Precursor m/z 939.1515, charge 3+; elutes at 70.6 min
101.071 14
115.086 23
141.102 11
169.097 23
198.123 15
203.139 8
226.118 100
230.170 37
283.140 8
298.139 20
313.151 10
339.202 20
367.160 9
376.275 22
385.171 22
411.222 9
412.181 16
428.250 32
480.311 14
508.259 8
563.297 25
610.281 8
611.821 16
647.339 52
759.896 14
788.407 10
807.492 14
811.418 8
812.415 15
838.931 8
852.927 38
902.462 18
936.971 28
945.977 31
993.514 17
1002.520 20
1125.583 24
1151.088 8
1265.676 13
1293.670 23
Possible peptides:
1) (+229.16)-GRPQEAGAEPAPQGEVSLPAESPQLA - 0.90
Modifications: a TMT 6/10/11-plex tag on the N-terminus | Chemical formula: C118[13C]4H196N33[15N]O42 | Calculated mass: 2814.4351 Da | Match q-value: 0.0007 | Precursor neutral mass: 2814.433 Da
Annotation: y2+ 203.14 | y4+ 428.25 | y8+ 812.42 | b9+ 1125.58 | b9++ 563.30 | b10++ 611.82 | b11+ 1293.67 | b11++ 647.34 | b13++ 759.90 | b14++ 788.41 | b15++ 852.93 | b16++ 902.46 | b17++ 945.98 | b18++ 1002.52 | b21++ 1151.09 | y4-NH3+ 411.22 | b17-H2O++ 936.97 | b18-H2O++ 993.51 | a11+ 1265.68 | int PA-CO 141.10 | int PA 169.10 | int PQ-CO 198.12 | int PQ 226.12 | int PQG 283.14 | int AEP 298.14 | int SPQ 313.15 | int PQL 339.20 | int PAES 385.17 | int PQGE 412.18 | int PAESPQ 610.28 | Imm-Q 101.07 | cleaved tag 230.17

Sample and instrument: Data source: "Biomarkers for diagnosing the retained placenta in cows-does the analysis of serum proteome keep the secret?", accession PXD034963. This sample is of Bos taurus origin. Recorded for this sample: material: serum; time: 12-24 h after calving; mixed groups: retained placenta and physiologic puerperium samples plus pooled internal standard. Protein digestion was performed with trypsin. Spectrometer: Q Exactive.